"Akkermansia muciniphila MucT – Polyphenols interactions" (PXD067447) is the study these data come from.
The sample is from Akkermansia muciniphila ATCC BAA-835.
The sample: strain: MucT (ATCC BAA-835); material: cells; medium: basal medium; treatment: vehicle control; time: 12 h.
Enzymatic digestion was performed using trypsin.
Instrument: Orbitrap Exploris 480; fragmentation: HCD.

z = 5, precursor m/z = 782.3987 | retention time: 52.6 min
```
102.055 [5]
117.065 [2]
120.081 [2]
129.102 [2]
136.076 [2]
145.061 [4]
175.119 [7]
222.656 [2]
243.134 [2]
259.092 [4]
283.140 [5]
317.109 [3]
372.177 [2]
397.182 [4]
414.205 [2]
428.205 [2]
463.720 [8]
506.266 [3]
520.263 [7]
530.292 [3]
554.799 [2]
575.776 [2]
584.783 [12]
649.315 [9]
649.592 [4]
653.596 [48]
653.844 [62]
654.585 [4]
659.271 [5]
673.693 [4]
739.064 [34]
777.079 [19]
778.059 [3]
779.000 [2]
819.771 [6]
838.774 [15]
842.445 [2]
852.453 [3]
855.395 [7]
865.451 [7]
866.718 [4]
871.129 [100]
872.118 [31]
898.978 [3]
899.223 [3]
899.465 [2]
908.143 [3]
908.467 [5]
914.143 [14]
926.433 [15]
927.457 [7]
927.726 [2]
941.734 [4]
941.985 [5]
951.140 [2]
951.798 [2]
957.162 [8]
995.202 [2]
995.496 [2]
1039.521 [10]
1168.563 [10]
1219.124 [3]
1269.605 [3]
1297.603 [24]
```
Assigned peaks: 102.055 (E immonium), 117.065 (a2), 120.081 (F immonium), 145.061 (b2), 175.119 (y1), 243.134 (internal LE), 259.092 (internal EE), 283.140 (internal PGQ), 317.109 (b4), 372.177 (internal LEE), 397.182 (internal PGQN), 428.205 (b9++), 463.720 (b10++), 520.263 (b11++), 530.292 (y9++), 575.776 (b12-H2O++), 584.783 (b12++), 659.271 (b7), 673.693 (y18+++), 739.064 (y20+++), 777.079 (y21+++), 779.000 (precursor-NH3^5), 819.771 (y22+++), 838.774 (y23+++), 855.395 (b9), 871.129 (y24+++), 914.143 (y25+++), 926.433 (b10), 957.162 (y26+++), 1039.521 (b11), 1168.563 (b12), 1269.605 (a13), 1297.603 (b13)
Sequences that fit:
* SGGDEGRPVALEEPGQNPVSAAFRQVAEQCARVVLDR: high, 90%
Theoretical neutral mass: 3906.9395 Da; Backbone bonds with an ion: 15 of 36; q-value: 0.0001; Source protein: Iron-sulfur cluster carrier protein (Amuc_2037, B2UP76); Location: 322-358; Species: Akkermansia muciniphila; Neutral mass: 3906.957 Da; Order not fixed by the main ion series: S1-G2, G3-D4, E5-R7, P8-V9, P18-V19, S20-E28, Q29-D36